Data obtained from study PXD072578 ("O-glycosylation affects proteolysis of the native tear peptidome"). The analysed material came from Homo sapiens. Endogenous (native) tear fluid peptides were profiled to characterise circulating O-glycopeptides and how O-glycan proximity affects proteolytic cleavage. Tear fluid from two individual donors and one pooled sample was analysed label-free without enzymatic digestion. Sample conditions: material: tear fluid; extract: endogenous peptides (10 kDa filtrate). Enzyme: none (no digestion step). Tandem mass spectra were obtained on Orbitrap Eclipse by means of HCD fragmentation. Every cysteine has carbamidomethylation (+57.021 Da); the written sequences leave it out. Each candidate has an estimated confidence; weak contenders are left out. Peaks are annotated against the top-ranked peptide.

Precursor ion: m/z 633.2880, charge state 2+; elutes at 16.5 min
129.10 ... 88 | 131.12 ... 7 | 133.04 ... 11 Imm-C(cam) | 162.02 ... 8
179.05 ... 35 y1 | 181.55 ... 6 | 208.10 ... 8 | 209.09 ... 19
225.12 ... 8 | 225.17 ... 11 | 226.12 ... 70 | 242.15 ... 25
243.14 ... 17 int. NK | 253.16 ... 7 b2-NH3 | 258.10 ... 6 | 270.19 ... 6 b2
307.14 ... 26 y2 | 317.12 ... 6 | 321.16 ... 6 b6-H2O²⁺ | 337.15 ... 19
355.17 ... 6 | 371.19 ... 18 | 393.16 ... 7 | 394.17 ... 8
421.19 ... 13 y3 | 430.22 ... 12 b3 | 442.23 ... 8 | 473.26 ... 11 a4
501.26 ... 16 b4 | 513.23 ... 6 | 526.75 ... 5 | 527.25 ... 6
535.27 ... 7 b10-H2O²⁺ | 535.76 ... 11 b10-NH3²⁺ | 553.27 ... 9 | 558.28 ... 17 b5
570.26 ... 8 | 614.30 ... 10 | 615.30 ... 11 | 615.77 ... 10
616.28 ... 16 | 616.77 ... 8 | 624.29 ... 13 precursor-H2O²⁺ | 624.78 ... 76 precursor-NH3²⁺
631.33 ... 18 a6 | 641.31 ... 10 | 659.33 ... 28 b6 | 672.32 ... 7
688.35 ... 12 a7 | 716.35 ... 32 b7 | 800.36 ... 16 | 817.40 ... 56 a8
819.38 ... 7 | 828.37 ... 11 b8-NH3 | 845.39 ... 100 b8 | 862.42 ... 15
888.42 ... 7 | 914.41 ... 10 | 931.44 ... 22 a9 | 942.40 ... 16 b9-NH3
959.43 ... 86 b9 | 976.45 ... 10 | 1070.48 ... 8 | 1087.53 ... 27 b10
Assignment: RLCAGTGENKC - 0.99
Modifications: only the fixed ones | Elemental formula: C48H84N18O18S2 | Intensity explained: 58% | From protein: Lactotransferrin (LTF, P02788) | Species: Homo sapiens | Precursor neutral mass: 1264.561 Da | Residues the ladder does not order: R1-L2